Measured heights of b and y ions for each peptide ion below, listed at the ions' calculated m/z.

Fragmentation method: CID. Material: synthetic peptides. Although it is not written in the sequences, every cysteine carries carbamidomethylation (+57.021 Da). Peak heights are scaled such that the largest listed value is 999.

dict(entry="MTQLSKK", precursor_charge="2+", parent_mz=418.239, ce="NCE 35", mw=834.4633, peak_list={147.113: (170, "y1"), 233.095: (316, "b2"), 275.208: (65, "y2"), 302.195: (101, "y5^2"), 345.186: (59, "b6^2"), 352.719: (362, "y6^2"), 361.154: (155, "b3"), 362.240: (376, "y3"), 474.238: (170, "b4"), 475.324: (468, "y4"), 561.270: (103, "b5"), 603.382: (999, "y5"), 689.365: (80, "b6"), 704.430: (964, "y6")})

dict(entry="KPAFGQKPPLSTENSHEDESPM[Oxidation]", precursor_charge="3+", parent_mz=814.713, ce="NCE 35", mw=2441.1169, peak_list={251.145: (3, "b5^2"), 263.106: (178, "y2"), 297.192: (2, "b3"), 315.174: (2, "b6^2"), 350.138: (37, "y3"), 379.221: (2, "b7^2"), 427.748: (11, "b8^2"), 444.261: (11, "b4"), 474.174: (2, "y8^2"), 476.274: (6, "b9^2"), 479.181: (2, "y4"), 501.282: (12, "b5"), 531.196: (1, "y9^2"), 532.816: (18, "b10^2"), 576.332: (10, "b11^2"), 594.208: (8, "y5"), 626.856: (12, "b12^2"), 629.341: (23, "b6"), 646.241: (6, "y11^2"), 691.377: (37, "b13^2"), 723.250: (23, "y6"), 748.399: (36, "b14^2"), 757.436: (59, "b7"), 791.915: (22, "b15^2"), 794.825: (10, "y14^2"), 843.352: (48, "y15^2"), 854.488: (2, "b8"), 860.309: (63, "y7"), 860.444: (63, "b16^2"), 907.399: (6, "y16^2"), 924.966: (82, "b17^2"), 947.341: (9, "y8"), 951.541: (3, "b9"), 971.428: (1, "y17^2"), 982.479: (140, "b18^2"), 999.939: (24, "y18^2"), 1047.000: (235, "b19^2"), 1061.384: (24, "y9"), 1064.625: (22, "b10"), 1073.473: (101, "y19^2"), 1090.516: (999, "b20^2"), 1108.992: (46, "y20^2"), 1139.043: (23, "b21^2"), 1151.657: (2, "b11"), 1157.518: (89, "y21^2"), 1190.427: (14, "y10"), 1252.705: (2, "b12"), 1291.474: (4, "y11"), 1378.506: (14, "y12"), 1381.747: (5, "b13"), 1491.590: (1, "y13"), 1582.822: (1, "b15"), 1588.643: (1, "y14"), 1685.696: (4, "y15"), 1719.881: (1, "b16")})

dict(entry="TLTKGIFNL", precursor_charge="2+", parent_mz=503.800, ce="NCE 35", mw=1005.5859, peak_list={215.139: (298, "b2"), 246.145: (91, "y2"), 251.155: (2, "b5^2"), 307.697: (2, "b6^2"), 316.187: (39, "b3"), 346.211: (3, "y6^2"), 381.231: (1, "b7^2"), 393.213: (186, "y3"), 396.734: (8, "y7^2"), 438.253: (255, "b8^2"), 444.282: (34, "b4"), 453.276: (6, "y8^2"), 501.303: (1, "b5"), 506.297: (1, "y4"), 563.319: (43, "y5"), 614.387: (202, "b6"), 691.414: (52, "y6"), 761.456: (194, "b7"), 792.461: (999, "y7"), 875.499: (118, "b8"), 905.545: (7, "y8")})

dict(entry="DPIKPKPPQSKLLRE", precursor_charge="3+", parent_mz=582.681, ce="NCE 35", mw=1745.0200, peak_list={209.126: (2, "y3^2"), 213.087: (9, "b2"), 276.163: (4, "b5^2"), 304.162: (4, "y2"), 326.171: (32, "b3"), 329.716: (2, "y5^2"), 340.211: (3, "b6^2"), 373.232: (4, "y6^2"), 417.246: (15, "y3"), 437.261: (10, "y7^2"), 437.263: (10, "b8^2"), 454.266: (12, "b4"), 485.788: (17, "y8^2"), 501.293: (33, "b9^2"), 530.330: (31, "y4"), 534.314: (329, "y9^2"), 544.809: (999, "b10^2"), 551.319: (92, "b5"), 598.362: (28, "y10^2"), 608.856: (12, "b11^2"), 646.888: (251, "y11^2"), 658.425: (11, "y5"), 665.398: (4, "b12^2"), 679.414: (13, "b6"), 710.935: (250, "y12^2"), 745.457: (30, "y6"), 767.477: (48, "y13^2"), 776.466: (2, "b7"), 873.515: (6, "y7"), 873.519: (6, "b8"), 970.568: (10, "y8"), 1001.578: (2, "b9"), 1067.621: (40, "y9"), 1088.610: (1, "b10"), 1195.716: (2, "y10"), 1292.769: (1, "y11"), 1329.789: (1, "b12")})

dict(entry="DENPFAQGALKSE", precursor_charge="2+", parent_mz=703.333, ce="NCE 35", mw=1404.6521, peak_list={235.092: (341, "y2"), 245.077: (135, "b2"), 359.120: (172, "b3"), 363.187: (495, "y3"), 402.217: (1, "y8^2"), 456.173: (37, "b4"), 476.271: (254, "y4"), 524.277: (162, "y10^2"), 547.309: (71, "y5"), 581.299: (585, "y11^2"), 586.291: (135, "b11^2"), 603.241: (122, "b5"), 604.330: (509, "y6"), 629.807: (430, "b12^2"), 645.820: (57, "y12^2"), 674.278: (254, "b6"), 732.389: (187, "y7"), 802.337: (292, "b7"), 803.426: (360, "y8"), 859.358: (70, "b8"), 930.395: (319, "b9"), 950.494: (60, "y9"), 1043.479: (999, "b10"), 1047.547: (768, "y10"), 1161.590: (160, "y11"), 1171.574: (527, "b11"), 1258.606: (58, "b12")})

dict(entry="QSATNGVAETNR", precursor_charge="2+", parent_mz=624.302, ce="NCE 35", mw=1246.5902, peak_list={175.119: (1, "y1"), 216.098: (47, "b2"), 287.135: (43, "b3"), 289.162: (58, "y2"), 345.182: (3, "y6^2"), 388.183: (32, "b4"), 390.210: (297, "y3"), 430.715: (19, "y8^2"), 481.239: (47, "y9^2"), 502.226: (41, "b5"), 516.757: (32, "y10^2"), 519.252: (308, "y4"), 559.247: (12, "b6"), 560.273: (18, "y11^2"), 590.289: (999, "y5"), 658.315: (40, "b7"), 689.358: (107, "y6"), 729.353: (36, "b8"), 746.379: (396, "y7"), 858.395: (44, "b9"), 860.422: (181, "y8"), 959.443: (7, "b10"), 961.470: (129, "y9"), 1032.507: (101, "y10"), 1073.486: (11, "b11"), 1119.539: (13, "y11")})

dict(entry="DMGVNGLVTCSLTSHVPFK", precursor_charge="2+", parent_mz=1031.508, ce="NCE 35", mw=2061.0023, peak_list={294.181: (16, "y2"), 304.096: (19, "b3"), 391.234: (456, "y3"), 403.165: (16, "b4"), 490.302: (100, "y4"), 508.282: (19, "y9^2"), 517.208: (21, "b5"), 574.229: (23, "b6"), 588.298: (6, "y10^2"), 627.361: (61, "y5"), 687.313: (101, "b7"), 688.356: (49, "y12^2"), 714.393: (131, "y6"), 773.408: (77, "y14^2"), 786.381: (128, "b8"), 815.441: (159, "y7"), 830.430: (247, "y15^2"), 836.395: (24, "b16^2"), 879.964: (50, "y16^2"), 884.921: (25, "b17^2"), 887.429: (76, "b9"), 908.475: (233, "y17^2"), 928.525: (78, "y8"), 958.456: (37, "b18^2"), 973.995: (512, "y18^2"), 1015.557: (188, "y9"), 1047.460: (16, "b10"), 1134.492: (20, "b11"), 1175.588: (288, "y10"), 1247.576: (37, "b12"), 1276.635: (999, "y11"), 1348.624: (28, "b13"), 1375.704: (649, "y12"), 1435.656: (29, "b14"), 1488.788: (82, "y13"), 1545.809: (185, "y14"), 1572.714: (137, "b15"), 1659.852: (143, "y15"), 1671.783: (819, "b16"), 1758.921: (1, "y16"), 1768.836: (1, "b17"), 1815.942: (4, "y17"), 1915.904: (12, "b18")})

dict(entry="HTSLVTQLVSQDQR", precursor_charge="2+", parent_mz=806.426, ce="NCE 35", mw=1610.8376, peak_list={239.114: (82, "b2"), 303.178: (531, "y2"), 326.146: (21, "b3"), 384.206: (3, "b7^2"), 418.204: (98, "y3"), 423.227: (1, "y7^2"), 439.230: (73, "b4"), 487.257: (3, "y8^2"), 490.282: (7, "b9^2"), 538.298: (260, "b5"), 546.263: (121, "y4"), 587.315: (5, "y10^2"), 597.828: (2, "b11^2"), 633.295: (914, "y5"), 639.346: (74, "b6"), 655.341: (5, "b12^2"), 687.373: (4, "y12^2"), 719.370: (7, "b13^2"), 732.363: (523, "y6"), 737.897: (28, "y13^2"), 767.405: (186, "b7"), 845.448: (375, "y7"), 880.489: (303, "b8"), 973.506: (280, "y8"), 979.557: (725, "b9"), 1066.589: (127, "b10"), 1074.554: (999, "y9"), 1173.622: (382, "y10"), 1194.648: (140, "b11"), 1286.706: (177, "y11"), 1309.675: (721, "b12"), 1373.738: (820, "y12"), 1437.733: (77, "b13"), 1474.786: (151, "y13")})

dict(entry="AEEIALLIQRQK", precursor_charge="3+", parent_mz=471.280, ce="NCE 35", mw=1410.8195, peak_list={138.089: (16, "y2^2"), 147.113: (8, "y1"), 201.087: (934, "b2"), 216.140: (5, "y3^2"), 275.171: (9, "y2"), 280.169: (16, "y4^2"), 330.130: (236, "b3"), 336.711: (51, "y5^2"), 393.253: (459, "y6^2"), 431.272: (55, "y3"), 443.214: (187, "b4"), 449.795: (276, "y7^2"), 485.314: (594, "y8^2"), 514.251: (5, "b5"), 541.856: (999, "y9^2"), 559.331: (39, "y4"), 569.335: (27, "b10^2"), 627.335: (35, "b6"), 633.364: (24, "b11^2"), 670.898: (491, "y11^2"), 672.415: (42, "y5"), 740.419: (29, "b7"), 785.499: (22, "y6"), 898.583: (2, "y7"), 969.620: (1, "y8"), 981.562: (3, "b9"), 1082.704: (1, "y9")})

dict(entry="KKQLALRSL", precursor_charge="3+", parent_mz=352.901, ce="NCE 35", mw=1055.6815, peak_list={129.102: (49, "b2^2"), 132.102: (106, "y1"), 188.121: (1, "y3^2"), 193.132: (2, "b3^2"), 219.134: (95, "y2"), 244.663: (61, "y4^2"), 249.674: (30, "b4^2"), 257.197: (11, "b2"), 280.182: (59, "y5^2"), 285.192: (71, "b5^2"), 375.235: (185, "y3"), 385.256: (10, "b3"), 400.753: (11, "y7^2"), 419.785: (270, "b7^2"), 463.301: (999, "b8^2"), 464.801: (209, "y8^2"), 488.319: (764, "y4"), 498.340: (17, "b4"), 559.356: (178, "y5"), 569.377: (17, "b5"), 672.440: (10, "y6"), 682.461: (4, "b6"), 800.499: (2, "y7")})

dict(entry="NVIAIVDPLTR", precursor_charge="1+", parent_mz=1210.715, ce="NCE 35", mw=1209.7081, peak_list={398.240: (16, "b4"), 486.303: (999, "y4"), 511.324: (16, "b5"), 610.392: (13, "b6"), 700.399: (4, "y6"), 813.483: (3, "y7"), 884.520: (7, "y8"), 935.556: (4, "b9"), 997.604: (7, "y9"), 1036.604: (16, "b10"), 1096.672: (3, "y10")})

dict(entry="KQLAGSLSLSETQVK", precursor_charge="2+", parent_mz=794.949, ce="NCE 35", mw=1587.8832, peak_list={246.181: (31, "y2"), 257.161: (28, "b2"), 370.245: (58, "b3"), 374.240: (25, "y3"), 393.229: (9, "b8^2"), 441.282: (104, "b4"), 446.243: (38, "y8^2"), 475.287: (194, "y4"), 493.287: (20, "b10^2"), 498.303: (46, "b5"), 546.301: (34, "y10^2"), 574.812: (36, "y11^2"), 585.336: (79, "b6"), 604.330: (100, "y5"), 608.333: (69, "b12^2"), 610.330: (56, "y12^2"), 672.362: (41, "b13^2"), 691.362: (209, "y6"), 698.420: (203, "b7"), 721.896: (221, "b14^2"), 785.452: (999, "b8"), 804.446: (99, "y7"), 891.478: (378, "y8"), 898.536: (103, "b9"), 985.568: (77, "b10"), 1004.562: (205, "y9"), 1091.594: (98, "y10"), 1114.610: (95, "b11"), 1148.616: (447, "y11"), 1215.658: (62, "b12"), 1219.653: (351, "y12"), 1332.737: (339, "y13"), 1343.717: (73, "b13"), 1442.785: (152, "b14"), 1460.796: (98, "y14")})

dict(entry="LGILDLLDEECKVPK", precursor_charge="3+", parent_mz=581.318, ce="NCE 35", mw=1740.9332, peak_list={171.113: (18, "b2"), 244.166: (24, "y2"), 284.197: (55, "b3"), 316.183: (4, "y5^2"), 343.234: (8, "y3"), 380.705: (7, "y6^2"), 397.281: (38, "b4"), 445.226: (42, "y7^2"), 502.740: (49, "y8^2"), 512.308: (27, "b5"), 559.282: (63, "y9^2"), 615.824: (112, "y10^2"), 625.392: (11, "b6"), 631.360: (5, "y5"), 673.337: (532, "y11^2"), 700.361: (5, "b12^2"), 729.879: (999, "y12^2"), 738.476: (5, "b7"), 760.402: (5, "y6"), 786.421: (664, "y13^2"), 798.421: (3, "b14^2"), 814.932: (910, "y14^2"), 853.503: (11, "b8"), 889.445: (7, "y7"), 1004.472: (5, "y8"), 1111.588: (5, "b10"), 1230.640: (2, "y10"), 1271.619: (2, "b11"), 1458.751: (1, "y12")})